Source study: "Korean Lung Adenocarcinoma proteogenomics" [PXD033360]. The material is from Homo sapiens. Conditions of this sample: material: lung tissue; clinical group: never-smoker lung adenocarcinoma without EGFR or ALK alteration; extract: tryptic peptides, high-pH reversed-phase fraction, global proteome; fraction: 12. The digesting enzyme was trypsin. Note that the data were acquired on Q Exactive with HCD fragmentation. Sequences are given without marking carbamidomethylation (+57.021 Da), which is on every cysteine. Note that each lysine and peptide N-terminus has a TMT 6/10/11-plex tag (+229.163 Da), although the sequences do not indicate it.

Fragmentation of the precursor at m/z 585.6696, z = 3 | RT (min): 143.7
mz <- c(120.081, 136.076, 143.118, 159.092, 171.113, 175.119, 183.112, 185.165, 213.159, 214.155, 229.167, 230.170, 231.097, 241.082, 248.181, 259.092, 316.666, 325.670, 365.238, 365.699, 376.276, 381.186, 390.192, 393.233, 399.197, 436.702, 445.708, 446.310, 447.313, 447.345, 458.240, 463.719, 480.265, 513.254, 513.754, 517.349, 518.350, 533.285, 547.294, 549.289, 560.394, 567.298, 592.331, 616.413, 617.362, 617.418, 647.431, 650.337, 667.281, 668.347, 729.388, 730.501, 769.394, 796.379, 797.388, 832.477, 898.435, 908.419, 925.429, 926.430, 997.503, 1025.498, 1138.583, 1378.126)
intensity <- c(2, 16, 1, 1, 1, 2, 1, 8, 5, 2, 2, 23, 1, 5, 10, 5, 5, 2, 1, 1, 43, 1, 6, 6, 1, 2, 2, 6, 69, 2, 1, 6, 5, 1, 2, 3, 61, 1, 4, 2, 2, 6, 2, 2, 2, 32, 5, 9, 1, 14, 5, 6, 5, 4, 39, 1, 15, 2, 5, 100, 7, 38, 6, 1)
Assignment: YSSTEEVLVAAK (confident, 99%)
Precursor mass error: +0.1 ppm; Share of listed intensity explained: 84%; Cleavages seen: 11 of 11; Source protein: Integrin alpha-1 (ITGA1, P56199); Protein's organism: Homo sapiens; Order not fixed by the main ion series: none
Ion assignments: 926.430 -> b6, 447.313 -> y2, 518.350 -> y3, 376.276 -> y1, 797.388 -> b5, 1025.498 -> b7, 617.418 -> y4, 230.170 -> cleaved tag, 136.076 -> imm. Y, 898.435 -> a6, 668.347 -> b4, 650.337 -> b4-H2O, 185.165 -> int VL-CO, 997.503 -> a7, 730.501 -> y5, 1138.583 -> b8, 567.298 -> b3, 393.233 -> b1, 213.159 -> int VL, 259.092 -> int EE, 241.082 -> int EE-H2O, 769.394 -> a5, 480.265 -> b2, 908.419 -> b6-H2O, 549.289 -> b3-H2O, 171.113 -> int VA, 231.097 -> int TE, 365.238 -> a1, 143.118 -> int VA-CO